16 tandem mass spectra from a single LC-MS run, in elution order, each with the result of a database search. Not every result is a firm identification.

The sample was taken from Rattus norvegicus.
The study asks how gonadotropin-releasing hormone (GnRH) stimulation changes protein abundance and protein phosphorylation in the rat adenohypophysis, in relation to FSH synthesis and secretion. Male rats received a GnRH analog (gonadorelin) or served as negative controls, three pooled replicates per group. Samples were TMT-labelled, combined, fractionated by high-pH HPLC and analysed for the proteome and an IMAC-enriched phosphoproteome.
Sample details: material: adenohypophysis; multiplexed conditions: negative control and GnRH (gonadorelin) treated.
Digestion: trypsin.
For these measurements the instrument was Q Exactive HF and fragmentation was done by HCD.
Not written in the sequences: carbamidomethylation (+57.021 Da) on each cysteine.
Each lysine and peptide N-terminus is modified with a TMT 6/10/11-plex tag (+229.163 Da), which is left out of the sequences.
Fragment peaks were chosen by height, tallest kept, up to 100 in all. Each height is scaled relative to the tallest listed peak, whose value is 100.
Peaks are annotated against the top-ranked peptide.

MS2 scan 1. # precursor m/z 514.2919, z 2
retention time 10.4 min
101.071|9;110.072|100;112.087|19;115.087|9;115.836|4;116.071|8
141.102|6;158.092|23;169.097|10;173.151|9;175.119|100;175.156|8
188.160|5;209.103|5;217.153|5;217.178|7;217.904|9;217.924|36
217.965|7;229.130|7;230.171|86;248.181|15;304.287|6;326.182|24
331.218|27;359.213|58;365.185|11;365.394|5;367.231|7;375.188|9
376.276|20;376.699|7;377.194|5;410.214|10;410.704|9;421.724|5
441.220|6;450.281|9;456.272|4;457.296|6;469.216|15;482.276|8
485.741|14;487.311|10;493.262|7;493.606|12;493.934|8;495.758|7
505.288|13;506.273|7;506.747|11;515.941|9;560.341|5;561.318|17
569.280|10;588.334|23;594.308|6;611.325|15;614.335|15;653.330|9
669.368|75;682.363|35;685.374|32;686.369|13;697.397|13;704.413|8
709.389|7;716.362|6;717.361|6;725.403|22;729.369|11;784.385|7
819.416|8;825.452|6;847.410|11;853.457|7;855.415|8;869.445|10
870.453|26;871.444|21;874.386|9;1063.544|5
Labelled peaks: R-NH3 immonium = 112.087 | y1-NH3 = 158.092 | y1 = 175.119 | y2-NH3 = 229.130 | cleaved tag = 230.171 | y3-NH3 = 326.182 | a1 = 331.218 | b1 = 359.213 | p-H2O++ = 505.288 | b4 = 614.335 | y7 = 669.368 | b5 = 685.374 | b7 = 853.457
First choice: EPSAAPAR
Confidence: 95%
Competing matches: none in contention
Bond coverage: 4 of 7

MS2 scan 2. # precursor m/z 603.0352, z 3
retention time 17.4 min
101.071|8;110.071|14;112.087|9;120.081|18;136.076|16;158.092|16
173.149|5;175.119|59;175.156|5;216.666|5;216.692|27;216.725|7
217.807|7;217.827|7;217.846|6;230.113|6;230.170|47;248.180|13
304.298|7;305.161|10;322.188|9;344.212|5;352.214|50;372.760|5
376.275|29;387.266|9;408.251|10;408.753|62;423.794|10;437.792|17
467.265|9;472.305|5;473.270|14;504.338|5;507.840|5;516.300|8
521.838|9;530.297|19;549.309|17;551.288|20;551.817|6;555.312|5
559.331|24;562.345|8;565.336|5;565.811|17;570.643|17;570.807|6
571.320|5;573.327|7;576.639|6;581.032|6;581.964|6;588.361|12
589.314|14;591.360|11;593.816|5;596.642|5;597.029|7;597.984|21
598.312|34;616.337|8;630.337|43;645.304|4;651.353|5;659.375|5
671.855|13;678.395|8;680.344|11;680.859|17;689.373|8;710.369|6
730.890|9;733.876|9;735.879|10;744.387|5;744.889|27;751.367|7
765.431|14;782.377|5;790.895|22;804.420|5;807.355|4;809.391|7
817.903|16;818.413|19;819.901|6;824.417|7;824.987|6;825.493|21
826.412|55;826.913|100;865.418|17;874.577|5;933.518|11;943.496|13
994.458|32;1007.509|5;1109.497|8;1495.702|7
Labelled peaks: Q immonium = 101.071 | cleaved tag = 230.170 | y1 = 376.275 | b3++ = 387.266 | b4++ = 437.792 | y7++ = 467.265 | y2 = 504.338 | b6++ = 521.838 | y3 = 591.360 | p-H2O+++ = 597.029 | y4 = 678.395 | y5 = 765.431 | b4 = 874.577 | y7 = 933.518
First choice: KVSTPASSSQK
Confidence: 90%
Competing matches: none in contention
Bond coverage: 7 of 10

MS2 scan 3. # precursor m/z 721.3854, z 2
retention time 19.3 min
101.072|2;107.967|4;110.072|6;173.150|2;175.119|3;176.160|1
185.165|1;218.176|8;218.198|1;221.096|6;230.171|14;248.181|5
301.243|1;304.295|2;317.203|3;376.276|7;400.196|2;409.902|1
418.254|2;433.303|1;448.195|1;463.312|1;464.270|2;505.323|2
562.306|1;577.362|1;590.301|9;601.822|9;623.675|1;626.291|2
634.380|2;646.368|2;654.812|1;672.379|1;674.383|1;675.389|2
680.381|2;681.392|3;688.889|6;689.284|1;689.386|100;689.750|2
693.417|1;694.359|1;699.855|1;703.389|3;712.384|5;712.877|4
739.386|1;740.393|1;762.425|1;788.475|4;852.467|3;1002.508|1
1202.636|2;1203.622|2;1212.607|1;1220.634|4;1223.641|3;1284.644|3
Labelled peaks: cleaved tag = 230.171 | b1 = 317.203 | y1 = 376.276 | b2 = 418.254 | y2 = 505.323 | a4 = 562.306 | b4 = 590.301 | a5 = 675.389 | p-CH4SO++ = 689.386 | b5 = 703.389 | p-H2O++ = 712.384 | p-NH3++ = 712.877 | y4 = 739.386 | y5-CH4SO = 788.475 | y5 = 852.467
First choice: STGDISM[+15.9949]EK
Confidence: 90%
Competing matches: none in contention
Bond coverage: 6 of 8

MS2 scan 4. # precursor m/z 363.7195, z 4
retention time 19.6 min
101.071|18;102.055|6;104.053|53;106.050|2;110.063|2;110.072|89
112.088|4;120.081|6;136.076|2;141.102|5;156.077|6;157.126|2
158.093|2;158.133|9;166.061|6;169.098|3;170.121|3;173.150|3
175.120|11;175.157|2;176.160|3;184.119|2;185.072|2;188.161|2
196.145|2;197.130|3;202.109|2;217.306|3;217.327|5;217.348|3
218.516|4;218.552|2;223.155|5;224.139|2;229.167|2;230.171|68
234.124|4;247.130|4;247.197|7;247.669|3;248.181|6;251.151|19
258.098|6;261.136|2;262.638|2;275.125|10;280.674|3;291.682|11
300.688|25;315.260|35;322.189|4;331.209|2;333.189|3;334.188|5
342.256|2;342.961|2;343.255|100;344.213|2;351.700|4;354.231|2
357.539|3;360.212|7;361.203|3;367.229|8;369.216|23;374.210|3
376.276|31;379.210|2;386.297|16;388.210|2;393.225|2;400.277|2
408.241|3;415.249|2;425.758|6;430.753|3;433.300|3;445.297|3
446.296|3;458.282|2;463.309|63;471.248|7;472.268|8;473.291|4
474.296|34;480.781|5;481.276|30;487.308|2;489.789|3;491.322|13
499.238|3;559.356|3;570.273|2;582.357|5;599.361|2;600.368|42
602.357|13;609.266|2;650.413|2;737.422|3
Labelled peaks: Q immonium = 101.071 | M immonium = 104.053 | H immonium = 110.072 | cleaved tag = 230.171 | y3-H2O++ = 291.682 | y3++ = 300.688 | a1 = 315.260 | b1 = 343.255 | y4-H2O++ = 360.212 | y4++ = 369.216 | y1 = 376.276 | y3-H2O = 582.357 | y3 = 600.368 | y4 = 737.422
First choice: LLQMHSHK
Confidence: 40%
Competing matches: LLQMHHSK (confidence 35%)
The peaks leave doubt about the order of one residue pair.

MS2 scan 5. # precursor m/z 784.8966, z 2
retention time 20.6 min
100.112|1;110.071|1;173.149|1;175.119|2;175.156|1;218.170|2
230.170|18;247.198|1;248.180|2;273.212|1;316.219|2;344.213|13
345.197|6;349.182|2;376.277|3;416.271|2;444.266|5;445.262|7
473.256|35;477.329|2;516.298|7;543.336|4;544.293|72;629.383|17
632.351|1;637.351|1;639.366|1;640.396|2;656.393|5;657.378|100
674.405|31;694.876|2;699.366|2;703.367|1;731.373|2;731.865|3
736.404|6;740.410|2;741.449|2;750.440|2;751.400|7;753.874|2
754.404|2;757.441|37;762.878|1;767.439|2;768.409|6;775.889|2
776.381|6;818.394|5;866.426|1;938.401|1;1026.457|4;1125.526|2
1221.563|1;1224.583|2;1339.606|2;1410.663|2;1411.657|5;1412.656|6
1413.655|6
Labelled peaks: cleaved tag = 230.170 | b1 = 345.197 | y1 = 376.277 | a2 = 416.271 | b2 = 444.266 | y2 = 477.329 | b3 = 543.336 | y3 = 637.351 | b4 = 703.367 | y4 = 751.400 | p-H2O++ = 775.889 | p-NH3++ = 776.381 | b5 = 818.394 | y5 = 866.426 | y6 = 1026.457 | y7 = 1125.526
First choice: DVVCDNCTK
Confidence: 90%
Competing matches: none in contention
Bond coverage: 8 of 8

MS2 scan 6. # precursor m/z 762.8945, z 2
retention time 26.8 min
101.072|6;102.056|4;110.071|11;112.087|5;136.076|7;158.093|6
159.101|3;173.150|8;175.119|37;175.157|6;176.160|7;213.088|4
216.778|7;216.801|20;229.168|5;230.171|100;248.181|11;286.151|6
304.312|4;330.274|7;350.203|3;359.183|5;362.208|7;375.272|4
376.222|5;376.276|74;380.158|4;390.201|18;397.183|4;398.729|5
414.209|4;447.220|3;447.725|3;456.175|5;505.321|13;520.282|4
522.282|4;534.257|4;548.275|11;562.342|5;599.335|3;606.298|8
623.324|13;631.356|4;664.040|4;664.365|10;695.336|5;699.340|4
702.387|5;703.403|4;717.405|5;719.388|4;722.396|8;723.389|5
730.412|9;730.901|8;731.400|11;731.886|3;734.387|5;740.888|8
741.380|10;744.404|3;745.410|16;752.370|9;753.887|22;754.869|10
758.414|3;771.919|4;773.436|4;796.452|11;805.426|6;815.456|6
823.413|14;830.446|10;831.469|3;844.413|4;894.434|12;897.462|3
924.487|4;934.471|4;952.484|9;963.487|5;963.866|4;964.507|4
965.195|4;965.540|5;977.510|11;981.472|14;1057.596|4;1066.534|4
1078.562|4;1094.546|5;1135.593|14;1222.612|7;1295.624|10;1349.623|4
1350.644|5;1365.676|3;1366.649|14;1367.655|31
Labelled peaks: Q immonium = 101.072 | R-NH3 immonium = 112.087 | y1-NH3 = 158.093 | y1 = 175.119 | cleaved tag = 230.171 | y2-NH3 = 286.151 | a1 = 362.208 | b1 = 390.201 | y3-NH3 = 414.209 | b2 = 447.220 | a3 = 520.282 | b3 = 548.275 | y5 = 631.356 | b4 = 695.336 | y6 = 702.387 | b5 = 752.370 | p-H2O++ = 753.887 | y7 = 773.436 | b6 = 823.413 | y8 = 830.446 | b7 = 894.434 | y9 = 977.510 | b8 = 981.472 | y10 = 1078.562 | b9 = 1094.546 | y11 = 1135.593 | b10 = 1222.612 | b11 = 1350.644
First choice: CGTFGAASLQQR
Confidence: 99%
Competing matches: none in contention
Bond coverage: 11 of 11

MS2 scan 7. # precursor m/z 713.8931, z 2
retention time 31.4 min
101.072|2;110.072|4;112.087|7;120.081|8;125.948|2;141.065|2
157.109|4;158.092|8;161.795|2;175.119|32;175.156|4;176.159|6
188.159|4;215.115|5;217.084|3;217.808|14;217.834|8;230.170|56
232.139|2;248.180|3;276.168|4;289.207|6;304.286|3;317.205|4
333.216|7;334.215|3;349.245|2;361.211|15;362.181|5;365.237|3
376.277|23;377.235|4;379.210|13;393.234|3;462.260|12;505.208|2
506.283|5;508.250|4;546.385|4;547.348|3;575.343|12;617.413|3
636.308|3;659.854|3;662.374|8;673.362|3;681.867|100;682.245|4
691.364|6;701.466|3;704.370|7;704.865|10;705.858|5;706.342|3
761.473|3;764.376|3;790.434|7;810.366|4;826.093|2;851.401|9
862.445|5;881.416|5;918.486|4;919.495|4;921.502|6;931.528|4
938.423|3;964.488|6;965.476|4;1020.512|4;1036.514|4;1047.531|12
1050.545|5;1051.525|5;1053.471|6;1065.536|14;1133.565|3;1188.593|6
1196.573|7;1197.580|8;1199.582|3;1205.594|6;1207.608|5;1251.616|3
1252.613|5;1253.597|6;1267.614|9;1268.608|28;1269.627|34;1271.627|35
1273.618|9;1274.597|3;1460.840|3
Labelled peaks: F immonium = 120.081 | cleaved tag = 230.170 | a1 = 349.245 | y1 = 376.277 | b1 = 377.235 | b2 = 506.283 | y3 = 546.385 | y4 = 617.413 | y6 = 761.473 | b5 = 810.366 | b6 = 881.416 | y7 = 921.502 | b7 = 938.423 | y8 = 1050.545 | b8 = 1051.525
First choice: FECGSAGLK
Confidence: 90%
Competing matches: none in contention
Bond coverage: 7 of 8
Likely co-fragmented peptide: MTISQQEFGR, charge 2, m/z 713.37; its peaks: y1 = 175.119 | y2 = 232.139 | y3 = 379.210 | b2 = 462.260 | y4 = 508.250 | b3 = 575.343 | y5 = 636.308 | b4 = 662.374 | b5 = 790.434 | y7 = 851.401 | b6 = 918.486 | y8 = 964.488 | b7 = 1047.531 | y9 = 1065.536

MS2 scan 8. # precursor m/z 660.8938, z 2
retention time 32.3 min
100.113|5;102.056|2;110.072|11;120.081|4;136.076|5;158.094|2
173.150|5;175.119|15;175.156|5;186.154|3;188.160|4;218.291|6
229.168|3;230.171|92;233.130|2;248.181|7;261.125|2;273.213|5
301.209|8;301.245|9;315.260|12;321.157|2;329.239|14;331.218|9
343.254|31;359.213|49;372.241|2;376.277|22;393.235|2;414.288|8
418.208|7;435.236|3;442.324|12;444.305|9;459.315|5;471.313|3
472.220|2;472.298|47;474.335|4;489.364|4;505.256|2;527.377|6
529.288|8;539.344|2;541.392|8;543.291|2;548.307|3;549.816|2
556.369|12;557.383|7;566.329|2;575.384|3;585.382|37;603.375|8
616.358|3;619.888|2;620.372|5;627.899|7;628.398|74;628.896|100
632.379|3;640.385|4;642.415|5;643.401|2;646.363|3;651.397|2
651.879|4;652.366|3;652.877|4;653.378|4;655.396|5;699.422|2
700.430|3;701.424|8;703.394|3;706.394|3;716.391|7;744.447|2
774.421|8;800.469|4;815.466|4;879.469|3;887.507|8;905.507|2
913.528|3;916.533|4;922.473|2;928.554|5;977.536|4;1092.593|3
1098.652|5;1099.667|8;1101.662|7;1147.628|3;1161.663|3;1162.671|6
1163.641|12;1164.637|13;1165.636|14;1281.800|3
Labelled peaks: cleaved tag = 230.171 | a1 = 301.245 | b1 = 329.239 | y1 = 376.277 | b2 = 442.324 | y2-CH4SO = 459.315 | b3 = 541.392 | y3-CH4SO = 556.369 | y3 = 620.372 | p-CH4SO++ = 628.896 | b4 = 701.424 | y5-CH4SO = 815.466 | y5 = 879.469 | y6-CH4SO = 928.554
First choice: VLVCPM[+15.9949]K
Confidence: 90%
Competing matches: none in contention
Bond coverage: 5 of 6

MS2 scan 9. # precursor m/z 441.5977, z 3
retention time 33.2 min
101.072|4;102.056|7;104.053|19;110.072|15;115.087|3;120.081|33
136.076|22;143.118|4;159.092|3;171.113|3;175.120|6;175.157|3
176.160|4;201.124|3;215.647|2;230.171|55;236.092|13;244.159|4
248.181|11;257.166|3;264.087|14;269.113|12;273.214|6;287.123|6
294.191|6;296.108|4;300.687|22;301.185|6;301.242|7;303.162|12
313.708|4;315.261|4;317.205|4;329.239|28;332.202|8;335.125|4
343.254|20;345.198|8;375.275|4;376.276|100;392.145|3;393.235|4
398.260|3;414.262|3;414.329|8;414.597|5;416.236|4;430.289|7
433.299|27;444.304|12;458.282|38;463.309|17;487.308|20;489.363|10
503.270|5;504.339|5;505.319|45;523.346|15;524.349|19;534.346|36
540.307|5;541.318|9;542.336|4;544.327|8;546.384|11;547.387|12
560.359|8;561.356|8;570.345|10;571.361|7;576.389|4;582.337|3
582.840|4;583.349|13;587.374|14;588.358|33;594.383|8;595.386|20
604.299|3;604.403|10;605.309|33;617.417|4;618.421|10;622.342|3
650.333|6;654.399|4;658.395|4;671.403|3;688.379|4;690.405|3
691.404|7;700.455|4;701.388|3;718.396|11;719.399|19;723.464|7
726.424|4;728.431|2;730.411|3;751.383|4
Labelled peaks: E immonium = 102.056 | M immonium = 104.053 | cleaved tag = 230.171 | y2-H2O++ = 244.159 | b1 = 317.205 | y1 = 376.276 | b2 = 430.289 | b3 = 487.308 | y2 = 505.319 | a4 = 560.359 | b4-H2O = 570.345 | b4 = 588.358 | a5 = 691.404 | b5-H2O = 701.388 | y4-NH3 = 718.396 | b5 = 719.399
First choice: SIGTMVEK
Confidence: 99%
Competing matches: none in contention
Bond coverage: 7 of 7

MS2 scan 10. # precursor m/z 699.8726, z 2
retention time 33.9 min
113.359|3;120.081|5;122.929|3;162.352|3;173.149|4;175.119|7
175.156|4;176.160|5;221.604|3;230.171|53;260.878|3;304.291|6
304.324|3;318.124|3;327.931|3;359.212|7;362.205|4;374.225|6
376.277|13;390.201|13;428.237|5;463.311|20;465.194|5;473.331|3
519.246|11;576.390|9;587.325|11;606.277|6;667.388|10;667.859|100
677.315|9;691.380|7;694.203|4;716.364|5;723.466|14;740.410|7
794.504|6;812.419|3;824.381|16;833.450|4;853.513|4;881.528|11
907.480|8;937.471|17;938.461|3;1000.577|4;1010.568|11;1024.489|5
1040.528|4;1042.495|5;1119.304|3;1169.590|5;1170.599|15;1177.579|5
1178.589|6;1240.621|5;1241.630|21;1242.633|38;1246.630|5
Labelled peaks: F immonium = 120.081 | cleaved tag = 230.171 | b1 = 359.212 | y1 = 376.277 | b3 = 587.325 | b4 = 716.364 | y4 = 812.419 | y6 = 1040.528
First choice: EIDEFCK
Confidence: 85%
Competing matches: none in contention
Bond coverage: 4 of 6
Likely co-fragmented peptide: CESAFLSK, charge 2, m/z 700.39; its peaks: y2 = 463.311 | b2 = 519.246 | y3 = 576.390 | b3 = 606.277 | b4 = 677.315 | y4 = 723.466 | b5 = 824.381 | y6 = 881.528 | b6 = 937.471 | y7 = 1010.568

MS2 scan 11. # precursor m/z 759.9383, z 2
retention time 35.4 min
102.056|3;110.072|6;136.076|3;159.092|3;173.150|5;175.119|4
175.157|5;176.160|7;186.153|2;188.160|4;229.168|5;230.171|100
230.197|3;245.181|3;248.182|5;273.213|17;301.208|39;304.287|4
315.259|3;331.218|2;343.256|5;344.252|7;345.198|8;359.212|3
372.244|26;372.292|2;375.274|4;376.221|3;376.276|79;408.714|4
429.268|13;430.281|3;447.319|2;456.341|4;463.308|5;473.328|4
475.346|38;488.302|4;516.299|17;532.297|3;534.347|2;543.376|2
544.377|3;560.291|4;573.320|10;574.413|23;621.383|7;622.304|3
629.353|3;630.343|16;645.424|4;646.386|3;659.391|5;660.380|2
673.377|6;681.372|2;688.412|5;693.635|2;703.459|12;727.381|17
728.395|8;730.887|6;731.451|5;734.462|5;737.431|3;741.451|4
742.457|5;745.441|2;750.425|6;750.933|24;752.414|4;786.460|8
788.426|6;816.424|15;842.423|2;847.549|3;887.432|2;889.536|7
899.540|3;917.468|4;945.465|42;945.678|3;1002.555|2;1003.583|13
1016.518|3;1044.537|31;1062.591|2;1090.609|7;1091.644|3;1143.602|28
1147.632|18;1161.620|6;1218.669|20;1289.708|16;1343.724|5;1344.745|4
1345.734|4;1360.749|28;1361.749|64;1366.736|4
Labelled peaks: E immonium = 102.056 | W immonium = 159.092 | cleaved tag = 230.171 | a1 = 273.213 | b1 = 301.208 | a2 = 344.252 | b2 = 372.244 | y1 = 376.276 | b3 = 429.268 | y2 = 475.346 | a4 = 488.302 | b4 = 516.299 | b5 = 573.320 | y3 = 574.413 | b6 = 630.343 | y4 = 703.459 | p-H2O++ = 750.933 | a7 = 788.426 | b7 = 816.424 | y5 = 889.536 | a8 = 917.468 | b8 = 945.465 | y7 = 1003.583 | b9 = 1044.537 | y8 = 1090.609 | b10 = 1143.602 | y9 = 1147.632 | y10 = 1218.669
First choice: AAGSGGWEVVK
Confidence: 99%
Competing matches: none in contention
Bond coverage: 10 of 10

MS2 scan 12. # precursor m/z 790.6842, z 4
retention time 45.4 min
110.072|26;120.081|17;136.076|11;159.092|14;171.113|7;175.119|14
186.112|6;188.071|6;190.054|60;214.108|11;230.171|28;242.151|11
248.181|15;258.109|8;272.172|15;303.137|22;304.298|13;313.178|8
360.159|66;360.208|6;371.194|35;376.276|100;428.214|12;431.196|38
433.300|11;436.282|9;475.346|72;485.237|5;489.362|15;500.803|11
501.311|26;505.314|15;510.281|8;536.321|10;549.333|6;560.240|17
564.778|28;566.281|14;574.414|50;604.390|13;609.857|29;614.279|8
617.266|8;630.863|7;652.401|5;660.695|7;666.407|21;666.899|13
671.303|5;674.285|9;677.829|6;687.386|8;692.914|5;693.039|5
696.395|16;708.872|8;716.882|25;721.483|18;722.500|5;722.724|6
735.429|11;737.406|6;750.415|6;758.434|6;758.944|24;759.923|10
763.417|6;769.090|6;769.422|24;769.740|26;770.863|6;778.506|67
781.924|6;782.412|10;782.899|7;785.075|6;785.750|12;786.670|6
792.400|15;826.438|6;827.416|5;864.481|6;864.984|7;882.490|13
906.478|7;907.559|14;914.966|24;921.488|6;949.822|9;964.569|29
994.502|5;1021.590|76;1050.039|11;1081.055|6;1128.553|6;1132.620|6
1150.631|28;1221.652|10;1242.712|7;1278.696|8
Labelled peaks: H immonium = 110.072 | F immonium = 120.081 | y1 = 175.119 | cleaved tag = 230.171 | b3++ = 436.282 | b4++ = 500.803 | y5 = 501.311 | b5++ = 536.321 | b6++ = 609.857 | y11++ = 630.863 | b7++ = 666.407 | y13++ = 716.882 | b9++ = 758.434 | b11++ = 864.481 | b11++ isotope = 864.984 | y17++ = 914.966 | y11-H2O = 1242.712
First choice: KFHEAFIPSPDGDRDIFIDGVVAR
Confidence: 90%
Competing matches: none in contention
Bond coverage: 10 of 23

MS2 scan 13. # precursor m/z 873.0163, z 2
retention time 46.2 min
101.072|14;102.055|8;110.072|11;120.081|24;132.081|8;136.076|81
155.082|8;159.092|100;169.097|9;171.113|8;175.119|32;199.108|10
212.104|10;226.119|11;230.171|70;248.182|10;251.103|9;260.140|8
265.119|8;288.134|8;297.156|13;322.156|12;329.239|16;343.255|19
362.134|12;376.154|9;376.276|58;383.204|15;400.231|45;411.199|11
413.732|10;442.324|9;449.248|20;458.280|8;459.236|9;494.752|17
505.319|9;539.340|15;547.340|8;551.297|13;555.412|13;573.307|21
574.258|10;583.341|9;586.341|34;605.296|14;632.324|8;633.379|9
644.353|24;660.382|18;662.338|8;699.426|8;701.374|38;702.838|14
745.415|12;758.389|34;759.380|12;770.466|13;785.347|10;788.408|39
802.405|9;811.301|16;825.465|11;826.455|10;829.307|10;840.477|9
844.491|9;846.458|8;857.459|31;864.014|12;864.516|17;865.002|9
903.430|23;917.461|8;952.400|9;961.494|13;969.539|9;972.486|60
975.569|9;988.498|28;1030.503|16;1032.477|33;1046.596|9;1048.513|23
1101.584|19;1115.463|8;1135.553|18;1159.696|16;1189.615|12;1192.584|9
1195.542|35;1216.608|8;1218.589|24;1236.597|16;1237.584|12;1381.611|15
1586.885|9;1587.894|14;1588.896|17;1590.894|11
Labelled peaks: Q immonium = 101.072 | E immonium = 102.055 | cleaved tag = 230.171 | b1 = 343.255 | y1 = 376.276 | y2 = 505.319 | b3 = 586.341 | y3 = 633.379 | b4 = 699.426 | b5 = 770.466 | p-H2O++ = 864.014 | p-H2O++ isotope = 864.516 | y6 = 975.569 | y7 = 1046.596 | y8 = 1159.696
First choice: LQDLATQLQEK
Confidence: 90%
Competing matches: none in contention
Bond coverage: 7 of 10

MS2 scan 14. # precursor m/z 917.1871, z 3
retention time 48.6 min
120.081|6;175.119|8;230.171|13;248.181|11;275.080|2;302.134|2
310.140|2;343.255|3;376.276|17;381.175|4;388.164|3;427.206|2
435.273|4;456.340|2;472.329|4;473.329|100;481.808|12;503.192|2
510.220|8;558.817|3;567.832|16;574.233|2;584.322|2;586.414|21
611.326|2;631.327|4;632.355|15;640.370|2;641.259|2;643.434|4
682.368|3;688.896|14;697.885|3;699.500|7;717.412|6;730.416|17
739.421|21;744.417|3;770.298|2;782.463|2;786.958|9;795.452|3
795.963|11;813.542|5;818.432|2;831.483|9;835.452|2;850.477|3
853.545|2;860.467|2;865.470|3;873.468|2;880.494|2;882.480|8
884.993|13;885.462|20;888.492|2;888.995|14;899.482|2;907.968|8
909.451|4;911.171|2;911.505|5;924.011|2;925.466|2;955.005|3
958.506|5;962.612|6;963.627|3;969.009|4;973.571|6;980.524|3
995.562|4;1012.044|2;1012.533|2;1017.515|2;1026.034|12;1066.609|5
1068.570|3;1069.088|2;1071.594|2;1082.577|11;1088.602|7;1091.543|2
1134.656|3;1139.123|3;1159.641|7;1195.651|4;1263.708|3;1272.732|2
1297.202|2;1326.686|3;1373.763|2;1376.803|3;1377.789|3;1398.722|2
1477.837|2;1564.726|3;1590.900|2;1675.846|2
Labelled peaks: F immonium = 120.081 | cleaved tag = 230.171 | internal-CN = 275.080 | y1 = 376.276 | internal-CNL = 388.164 | y2 = 473.329 | b4++ = 481.808 | internal-DCNL = 503.192 | b6++ = 567.832 | y3 = 586.414 | b7++ = 632.355 | b8++ = 688.896 | y4 = 699.500 | b9-H2O++ = 730.416 | b9++ = 739.421 | b10-H2O++ = 786.958 | b10++ = 795.963 | y5 = 813.542 | b11++ = 831.483 | y14-H2O++ = 885.462 | b12++ = 888.995 | p-NH3+++ = 911.505 | b4 = 962.612 | b13++ = 969.009 | y6 = 973.571 | b14-NH3++ = 1017.515 | b14++ = 1026.034 | b15++ = 1082.577 | y7 = 1088.602 | b6 = 1134.656 | b16++ = 1139.123 | y8 = 1159.641 | b7 = 1263.708 | y9 = 1272.732 | y10 = 1373.763 | b9 = 1477.837
First choice: KFLDGDELTLADCNLLPK
Confidence: 99%
Competing matches: none in contention
Bond coverage: 13 of 17

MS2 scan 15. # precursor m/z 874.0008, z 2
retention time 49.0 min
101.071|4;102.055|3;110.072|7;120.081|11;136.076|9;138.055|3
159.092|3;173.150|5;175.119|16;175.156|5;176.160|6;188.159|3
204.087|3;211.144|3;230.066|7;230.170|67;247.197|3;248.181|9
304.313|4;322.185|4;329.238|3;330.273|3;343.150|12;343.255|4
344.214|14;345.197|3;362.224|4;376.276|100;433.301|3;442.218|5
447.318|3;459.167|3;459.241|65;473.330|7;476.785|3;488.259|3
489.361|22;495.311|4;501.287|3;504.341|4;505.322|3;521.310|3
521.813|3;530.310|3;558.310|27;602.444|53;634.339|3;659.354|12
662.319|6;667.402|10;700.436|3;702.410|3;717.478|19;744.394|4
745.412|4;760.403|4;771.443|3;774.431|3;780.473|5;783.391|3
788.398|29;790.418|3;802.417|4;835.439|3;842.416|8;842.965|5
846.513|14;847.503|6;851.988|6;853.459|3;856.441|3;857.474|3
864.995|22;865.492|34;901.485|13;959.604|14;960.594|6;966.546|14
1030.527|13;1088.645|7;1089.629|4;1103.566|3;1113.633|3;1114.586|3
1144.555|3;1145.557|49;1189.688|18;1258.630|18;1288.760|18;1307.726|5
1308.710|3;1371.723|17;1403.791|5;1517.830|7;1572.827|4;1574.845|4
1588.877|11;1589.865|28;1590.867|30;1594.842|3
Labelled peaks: E immonium = 102.055 | cleaved tag = 230.170 | b1 = 344.214 | y1 = 376.276 | b2-NH3 = 442.218 | b2 = 459.241 | y2 = 489.361 | a3 = 530.310 | b3 = 558.310 | y3 = 602.444 | b4 = 659.354 | y4 = 717.478 | a5 = 760.403 | b5 = 788.398 | y5 = 846.513 | p-H2O++ = 864.995 | p-NH3++ = 865.492 | b6 = 901.485 | y6 = 959.604 | b7 = 1030.527 | y7 = 1088.645 | b8 = 1145.557 | y8 = 1189.688 | b9 = 1258.630 | y9 = 1288.760 | b10 = 1371.723 | y10 = 1403.791
First choice: NDVTELEDLIK
Confidence: 99%
Competing matches: none in contention
Bond coverage: 10 of 10

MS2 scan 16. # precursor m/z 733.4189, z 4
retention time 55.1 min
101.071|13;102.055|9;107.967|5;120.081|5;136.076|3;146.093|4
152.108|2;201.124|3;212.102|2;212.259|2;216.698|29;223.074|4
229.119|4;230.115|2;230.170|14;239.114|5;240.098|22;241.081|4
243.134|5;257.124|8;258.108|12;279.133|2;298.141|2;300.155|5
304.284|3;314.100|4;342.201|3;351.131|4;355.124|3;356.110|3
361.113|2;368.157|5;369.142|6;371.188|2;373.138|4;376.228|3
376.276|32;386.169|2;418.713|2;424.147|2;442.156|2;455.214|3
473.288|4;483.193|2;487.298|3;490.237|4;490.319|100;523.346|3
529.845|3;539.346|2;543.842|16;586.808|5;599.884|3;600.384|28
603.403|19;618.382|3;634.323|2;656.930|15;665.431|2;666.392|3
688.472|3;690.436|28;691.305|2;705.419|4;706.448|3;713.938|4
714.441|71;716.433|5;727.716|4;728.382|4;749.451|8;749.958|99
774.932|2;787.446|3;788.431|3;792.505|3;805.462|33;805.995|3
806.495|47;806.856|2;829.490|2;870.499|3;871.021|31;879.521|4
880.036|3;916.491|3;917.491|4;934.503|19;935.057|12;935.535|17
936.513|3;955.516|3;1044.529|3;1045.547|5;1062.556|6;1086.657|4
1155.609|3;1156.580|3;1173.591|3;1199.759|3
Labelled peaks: Q immonium = 101.071 | E immonium = 102.055 | internal-SI = 201.124 | internal-LD = 229.119 | internal-EQ-CO = 230.115 | cleaved tag = 230.170 | internal-EQ-H2O = 240.098 | internal-LE = 243.134 | internal-QQ = 257.124 | internal-EQ = 258.108 | internal-LDA = 300.155 | internal-ILD = 342.201 | internal-QED-H2O = 355.124 | internal-EQQ-H2O = 368.157 | internal-QED = 373.138 | y1 = 376.276 | internal-EQQ = 386.169 | y2-NH3 = 473.288 | b5++ = 487.298 | y2 = 490.319 | b6++ = 543.842 | y8-H2O++ = 586.808 | b7++ = 600.384 | y3 = 603.403 | b8++ = 656.930 | b2 = 688.472 | y4 = 690.436 | b9++ = 714.441 | b10++ = 749.958 | y5-H2O = 787.446 | y5-NH3 = 788.431 | y5 = 805.462 | b11++ = 806.495 | b12++ = 871.021 | y6-H2O = 916.491 | y6-H2O isotope = 917.491 | y6 = 934.503 | b13++ = 935.057 | y7-NH3 = 1045.547 | y7 = 1062.556 | y8-NH3 = 1173.591 | b7 = 1199.759
First choice: KTPMGIILDALEQQEDSINK
Confidence: 99%
Competing matches: none in contention
Bond coverage: 16 of 19